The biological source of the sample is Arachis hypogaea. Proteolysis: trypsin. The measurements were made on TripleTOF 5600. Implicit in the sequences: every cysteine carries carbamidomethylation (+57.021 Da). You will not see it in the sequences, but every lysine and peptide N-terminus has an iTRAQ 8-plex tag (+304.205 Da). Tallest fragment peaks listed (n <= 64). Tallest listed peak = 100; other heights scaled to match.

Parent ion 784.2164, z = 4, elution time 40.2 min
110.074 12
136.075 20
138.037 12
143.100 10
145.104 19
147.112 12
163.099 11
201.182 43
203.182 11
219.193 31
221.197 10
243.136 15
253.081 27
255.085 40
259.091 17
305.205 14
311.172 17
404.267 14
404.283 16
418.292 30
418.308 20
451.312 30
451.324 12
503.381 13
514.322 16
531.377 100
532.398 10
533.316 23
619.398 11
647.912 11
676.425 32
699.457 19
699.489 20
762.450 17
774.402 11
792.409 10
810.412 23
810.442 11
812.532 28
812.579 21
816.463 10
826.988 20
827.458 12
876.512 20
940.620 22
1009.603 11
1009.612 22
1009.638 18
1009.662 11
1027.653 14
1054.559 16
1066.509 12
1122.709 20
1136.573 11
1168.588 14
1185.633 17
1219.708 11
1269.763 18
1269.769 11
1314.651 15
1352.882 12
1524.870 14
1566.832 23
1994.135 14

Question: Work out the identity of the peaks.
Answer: y1 +K 451.324 | y6^2 619.398 | y7^2 +G 647.912 | y8^2 +G 676.425 | y10^2 +GN[Deamidated] 762.450 | y11^2 +E 826.988 | y12^2 +V 876.512 | b1 +L 418.292 | b2 +I 531.377 | b4 +PA 699.457 | b6 +IQ 940.620 | b7 +S 1027.653 | b9 +IE 1269.769 | b17 1994.135 | b7-18 1009.638 | b8-18 1122.709 | a2 503.381

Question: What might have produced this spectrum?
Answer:
1) LIPAIQSIEIVEGN[Deamidated]GGPGTVKK, probability 95%

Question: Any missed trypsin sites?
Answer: Total missed: 1 (after K21).

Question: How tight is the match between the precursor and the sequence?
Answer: Theoretical m/z 784.2204; mass error -5.1 ppm.

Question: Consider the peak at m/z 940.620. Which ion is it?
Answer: What appears at m/z 940.620 is b6, namely the first 6 residues (LIPAIQ), charge 1+.